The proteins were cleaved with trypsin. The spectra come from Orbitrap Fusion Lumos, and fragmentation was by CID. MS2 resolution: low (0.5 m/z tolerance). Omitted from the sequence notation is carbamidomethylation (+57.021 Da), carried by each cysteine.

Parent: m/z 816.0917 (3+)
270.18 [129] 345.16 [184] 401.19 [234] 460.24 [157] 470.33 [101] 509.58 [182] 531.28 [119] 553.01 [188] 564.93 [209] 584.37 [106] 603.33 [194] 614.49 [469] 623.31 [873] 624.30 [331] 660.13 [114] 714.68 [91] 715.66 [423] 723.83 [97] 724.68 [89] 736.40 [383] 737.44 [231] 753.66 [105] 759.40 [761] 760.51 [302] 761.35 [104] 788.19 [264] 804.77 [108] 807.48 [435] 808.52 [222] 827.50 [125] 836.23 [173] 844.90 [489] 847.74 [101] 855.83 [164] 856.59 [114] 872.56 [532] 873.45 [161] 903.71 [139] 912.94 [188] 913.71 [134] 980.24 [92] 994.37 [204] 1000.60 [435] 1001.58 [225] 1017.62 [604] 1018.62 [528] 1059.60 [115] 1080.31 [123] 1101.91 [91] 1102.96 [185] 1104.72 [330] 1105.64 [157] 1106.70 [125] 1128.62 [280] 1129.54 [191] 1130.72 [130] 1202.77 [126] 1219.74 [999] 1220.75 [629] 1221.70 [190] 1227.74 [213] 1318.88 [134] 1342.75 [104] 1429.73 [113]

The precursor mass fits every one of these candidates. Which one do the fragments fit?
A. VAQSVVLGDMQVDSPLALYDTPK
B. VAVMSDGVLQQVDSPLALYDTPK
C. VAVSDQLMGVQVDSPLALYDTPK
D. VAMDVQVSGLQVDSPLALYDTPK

B, sequence VAVMSDGVLQQVDSPLALYDTPK.

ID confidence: 99%
Interpreted peaks: y3 +TPK 345.16; y4 +D 460.24; y5 +Y 623.31; y6 +L 736.40; y7 +A 807.48; y9 +PL 1017.62; y9²⁺ 509.58; y10 +S 1104.72; y10²⁺ 553.01; y11 +D 1219.74; y12 +V 1318.88; y12²⁺ 660.13; y13²⁺ +Q 723.83; y14²⁺ +Q 788.19; y15²⁺ +L 844.90; y18²⁺ +DGV 980.24; b3 +VAV 270.18; b4 +M 401.19; b6 +SD 603.33; b8 +GV 759.40; b9 +L 872.56; b10 +Q 1000.60; b11 +Q 1128.62; b11²⁺ 564.93; b12 +V 1227.74; b12²⁺ 614.49; b13 +D 1342.75; b14 +S 1429.73; b14²⁺ 715.66; b19²⁺ 994.37; b5-H2O 470.33; b18-H2O²⁺ 903.71; y5 M+1 624.30; y6 M+1 737.44; b8 M+1 760.51; y7 M+1 808.52; b9 M+1 873.45; b10 M+1 1001.58; y10 M+1 1105.64; b11 M+1 1129.54; y11 M+1 1220.75